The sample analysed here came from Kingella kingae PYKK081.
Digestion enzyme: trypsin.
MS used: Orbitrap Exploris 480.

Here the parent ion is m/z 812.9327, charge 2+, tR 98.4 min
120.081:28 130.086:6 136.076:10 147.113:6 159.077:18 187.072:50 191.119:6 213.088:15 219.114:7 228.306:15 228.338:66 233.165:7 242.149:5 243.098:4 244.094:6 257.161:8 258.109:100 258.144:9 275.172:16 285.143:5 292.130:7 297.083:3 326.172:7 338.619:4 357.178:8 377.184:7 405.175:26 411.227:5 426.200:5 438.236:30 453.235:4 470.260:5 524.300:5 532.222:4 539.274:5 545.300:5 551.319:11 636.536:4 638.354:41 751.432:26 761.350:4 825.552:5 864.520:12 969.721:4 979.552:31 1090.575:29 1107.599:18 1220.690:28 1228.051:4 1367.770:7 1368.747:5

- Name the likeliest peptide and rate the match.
  DAAFLQDLLSLYQK (confidence 0.99)

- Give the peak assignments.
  [(258.109, "b3"), (187.072, "b2"), (638.354, "y5"), (979.552, "y8"), (438.236, "y3"), (1090.575, "y9-NH3"), (1220.690, "y10"), (120.081, "imm(F)"), (751.432, "y6"), (405.175, "b4"), (159.077, "a2"), (1107.599, "y9"), (275.172, "y2"), (864.520, "y7"), (551.319, "y4"), (136.076, "imm(Y)"), (258.144, "y2-NH3"), (257.161, "y2-H2O"), (357.178, "int. LQD"), (292.130, "int. YQ"), (1367.770, "y11"), (377.184, "a4"), (219.114, "int. AF"), (244.094, "int. QD"), (147.113, "y1"), (191.119, "int. AF-CO"), (130.086, "y1-NH3"), (470.260, "int. LQDL"), (545.300, "y9-H2O 2+"), (242.149, "int. LQ"), (761.350, "b7")]

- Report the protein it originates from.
  TPR repeat-containing protein NMB0313 (NCTC10529_01326, A0AAX2J3Y3), residues 86 to 99.

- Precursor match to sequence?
  The m/z should be 812.9327 in theory, so the error is 0.0 ppm.

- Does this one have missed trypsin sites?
  No missed sites.

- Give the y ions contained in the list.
  y1, y2, y3, y4, y5, y6, y7, y8, y9, y10 and y11.